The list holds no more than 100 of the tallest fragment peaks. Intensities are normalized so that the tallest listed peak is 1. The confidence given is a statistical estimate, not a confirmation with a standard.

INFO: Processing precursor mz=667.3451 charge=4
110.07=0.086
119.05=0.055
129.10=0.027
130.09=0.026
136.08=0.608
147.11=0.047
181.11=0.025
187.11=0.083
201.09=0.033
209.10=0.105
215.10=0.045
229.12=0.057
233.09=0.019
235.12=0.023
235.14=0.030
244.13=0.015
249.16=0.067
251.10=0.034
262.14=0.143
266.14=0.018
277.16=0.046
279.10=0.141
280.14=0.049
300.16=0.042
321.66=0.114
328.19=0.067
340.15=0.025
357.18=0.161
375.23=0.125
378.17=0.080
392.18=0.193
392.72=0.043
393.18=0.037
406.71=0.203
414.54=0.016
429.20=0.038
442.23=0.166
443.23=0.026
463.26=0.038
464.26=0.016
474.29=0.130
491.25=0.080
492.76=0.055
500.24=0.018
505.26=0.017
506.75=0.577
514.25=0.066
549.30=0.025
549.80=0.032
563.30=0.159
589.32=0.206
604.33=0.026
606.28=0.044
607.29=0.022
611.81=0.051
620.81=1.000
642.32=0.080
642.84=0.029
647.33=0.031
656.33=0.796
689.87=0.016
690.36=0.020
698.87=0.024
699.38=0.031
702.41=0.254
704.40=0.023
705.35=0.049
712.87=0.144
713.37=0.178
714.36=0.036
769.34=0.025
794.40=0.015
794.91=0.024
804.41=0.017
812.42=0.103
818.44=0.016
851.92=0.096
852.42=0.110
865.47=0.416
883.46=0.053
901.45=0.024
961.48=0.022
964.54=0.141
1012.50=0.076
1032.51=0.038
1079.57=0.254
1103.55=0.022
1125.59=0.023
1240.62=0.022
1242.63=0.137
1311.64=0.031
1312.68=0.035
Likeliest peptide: HAAPHQAVAEIDALYDVYLDVIDK
Assignment confidence: confident, 99%
Modifications: none | Molecular formula: C121H184N30O38 | Precursor error: +4.7 ppm | Intensity explained: 89% | Bonds covered: 21 of 23 | From protein: Deoxyribonuclease-1-like 2 (DNASE1L2, Q92874) | Protein's organism: Homo sapiens | Neutral mass: 2665.351 Da
Identified fragments:
- y1, 147.11
- y2, 262.14
- y3, 375.23
- y4, 474.29
- y5, 589.32
- y6, 702.41
- y7, 865.47
- y8, 964.54
- y9, 1079.57
- y10, 1242.63
- b2, 209.10
- b3, 280.14
- b5, 514.25
- b6^2, 321.66
- b7^2, 357.18
- b8, 812.42
- b8^2, 406.71
- b9, 883.46
- b9^2, 442.23
- b10, 1012.50
- b10^2, 506.75
- b11, 1125.59
- b11^2, 563.30
- b12, 1240.62
- b12^2, 620.81
- b13, 1311.64
- b13^2, 656.33
- b14^2, 712.87
- b15^2, 794.40
- b16^2, 851.92
- b17^2, 901.45
- y1-18, 129.10
- y1-17, 130.09
- y2-18, 244.13
- b12-18^2, 611.81
- b13-18^2, 647.33
- a2, 181.11
- DV-28 internal, 187.11
- AE internal, 201.09
- DV internal, 215.10
- ID internal, 229.12
- PH internal, 235.12
- LY-28 internal, 249.16
- YD-28 internal, 251.10
- LY internal, 277.16
- YD internal, 279.10
- VAE internal, 300.16
- LDV internal, 328.19
- YDV internal, 378.17
- LYD internal, 392.18
- AEID internal, 429.20
- LYDV internal, 491.25
- imm. H, 110.07
- imm. Y, 136.08
- b14^2 isotope, 713.37
- b15^2 isotope, 794.91
- b16^2 isotope, 852.42

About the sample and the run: The sample was sourced from Homo sapiens. The fragmentation method was HCD.